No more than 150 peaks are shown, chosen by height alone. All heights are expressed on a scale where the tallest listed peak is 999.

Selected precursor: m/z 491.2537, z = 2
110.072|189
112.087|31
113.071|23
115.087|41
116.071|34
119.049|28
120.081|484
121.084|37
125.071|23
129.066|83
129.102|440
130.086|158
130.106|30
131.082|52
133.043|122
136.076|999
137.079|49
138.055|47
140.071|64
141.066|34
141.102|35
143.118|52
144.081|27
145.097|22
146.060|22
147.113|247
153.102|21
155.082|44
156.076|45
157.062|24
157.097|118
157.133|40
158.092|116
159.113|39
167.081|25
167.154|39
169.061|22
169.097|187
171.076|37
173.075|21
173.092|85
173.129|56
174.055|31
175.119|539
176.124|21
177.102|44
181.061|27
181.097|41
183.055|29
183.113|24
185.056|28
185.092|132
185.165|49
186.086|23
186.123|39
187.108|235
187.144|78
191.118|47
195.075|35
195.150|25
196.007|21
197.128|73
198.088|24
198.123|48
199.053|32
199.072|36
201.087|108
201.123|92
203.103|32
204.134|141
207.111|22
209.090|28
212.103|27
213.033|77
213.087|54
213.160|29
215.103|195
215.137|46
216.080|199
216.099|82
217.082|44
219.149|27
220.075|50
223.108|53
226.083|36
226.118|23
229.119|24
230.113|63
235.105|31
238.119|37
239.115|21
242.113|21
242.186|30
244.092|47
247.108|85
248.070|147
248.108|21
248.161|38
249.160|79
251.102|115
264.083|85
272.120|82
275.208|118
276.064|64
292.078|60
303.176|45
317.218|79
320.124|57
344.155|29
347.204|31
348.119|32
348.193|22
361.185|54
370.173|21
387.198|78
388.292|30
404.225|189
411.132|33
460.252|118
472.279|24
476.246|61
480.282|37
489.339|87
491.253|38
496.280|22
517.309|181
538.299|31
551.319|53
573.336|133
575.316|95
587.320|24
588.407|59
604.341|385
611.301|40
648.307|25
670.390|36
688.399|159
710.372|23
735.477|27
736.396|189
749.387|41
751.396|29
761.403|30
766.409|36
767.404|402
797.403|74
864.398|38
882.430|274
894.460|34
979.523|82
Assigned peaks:
m/z 112.087: immonium R-NH3
m/z 136.076: immonium Y
m/z 137.079: immonium Y+i
m/z 158.092: y1-NH3
m/z 175.119: y1
m/z 176.124: y1+i
m/z 187.108: a2
m/z 215.103: b2
m/z 303.176: y2
m/z 387.198: y3-NH3
m/z 404.225: y3
m/z 491.253: precursor²⁺
m/z 517.309: y4
m/z 587.320: y5-NH3
m/z 604.341: y5
m/z 749.387: y6-H2O
m/z 767.404: y6
m/z 882.430: y7
Interpretation: VDYSITQR [99%]
Mods: none; Chemical formula: C42H68N12O15; Calculated mass: 980.4927 Da; Precursor error: +0.1 ppm; Matched intensity: 32%; Cleavages seen: 7 of 7; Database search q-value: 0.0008

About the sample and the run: The study's record names Spodoptera frugiperda and Trichoplusia ni. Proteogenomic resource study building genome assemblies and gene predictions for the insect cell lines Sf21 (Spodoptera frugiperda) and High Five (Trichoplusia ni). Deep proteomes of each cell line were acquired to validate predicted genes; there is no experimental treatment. Conditions of this sample: strain: Sf21; material: cells; extract: tryptic peptides, high pH reversed-phase prefractionated; method: MaxQuant Andromeda peak list, HCD FTMS. Protein cleavage by trypsin. Processing: isotope clusters collapsed and converted to charge 1; other peaks left as measured.